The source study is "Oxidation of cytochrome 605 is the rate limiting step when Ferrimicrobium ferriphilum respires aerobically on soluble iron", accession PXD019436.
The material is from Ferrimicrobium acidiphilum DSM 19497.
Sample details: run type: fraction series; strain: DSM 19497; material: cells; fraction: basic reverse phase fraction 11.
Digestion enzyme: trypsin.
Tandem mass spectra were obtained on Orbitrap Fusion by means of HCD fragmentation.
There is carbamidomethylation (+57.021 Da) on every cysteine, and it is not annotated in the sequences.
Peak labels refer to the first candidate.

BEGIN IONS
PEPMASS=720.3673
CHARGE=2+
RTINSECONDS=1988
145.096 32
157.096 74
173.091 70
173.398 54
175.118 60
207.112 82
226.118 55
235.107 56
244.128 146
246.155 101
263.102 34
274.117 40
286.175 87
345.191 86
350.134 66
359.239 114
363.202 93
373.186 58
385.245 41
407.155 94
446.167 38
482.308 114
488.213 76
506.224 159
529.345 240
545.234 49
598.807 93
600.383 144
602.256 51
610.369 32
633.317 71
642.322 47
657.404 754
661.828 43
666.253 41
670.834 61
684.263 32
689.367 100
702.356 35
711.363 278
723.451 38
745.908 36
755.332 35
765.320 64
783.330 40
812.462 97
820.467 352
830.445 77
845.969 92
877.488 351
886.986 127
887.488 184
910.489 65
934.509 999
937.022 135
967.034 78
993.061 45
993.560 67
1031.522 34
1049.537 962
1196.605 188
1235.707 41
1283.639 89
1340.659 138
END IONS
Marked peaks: 157.096 b2 | 175.118 y1 | 207.112 internal SF-CO | 226.118 b3-H2O | 235.107 internal SF | 244.128 b3 | 246.155 y2 | 263.102 internal FD | 350.134 internal SFD | 359.239 y3 | 373.186 b4-H2O | 407.155 internal GSFD | 488.213 b5-H2O | 506.224 b5 | 529.345 y5 | 545.234 b6-H2O | 598.807 y12 2+ | 600.383 y6 | 602.256 b7-H2O | 633.317 y13-H2O 2+ | 642.322 y13 2+ | 657.404 y7 | 661.828 y14-H2O 2+ | 670.834 y14 2+ | 711.363 precursor-H2O 2+ | 755.332 a8 | 765.320 b8-H2O | 783.330 b8 | 820.467 y8 | 877.488 y9 | 934.509 y10 | 1031.522 y11-H2O | 1049.537 y11 | 1196.605 y12 | 1283.639 y13 | 1340.659 y14
Assignment: VGSFDGGYGAGLLAR
Conf.: 99%
Lower-ranked matches: none found
PTMs: none
Elemental formula: C64H98N18O20
Intensity explained: 76%
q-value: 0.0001
Source protein: 1,4-dihydroxy-2-naphthoyl-CoA synthase (menB1, A0A0D8FU93)
Precursor neutral mass: 1438.720 Da
Stretches of unproven order: G11-L12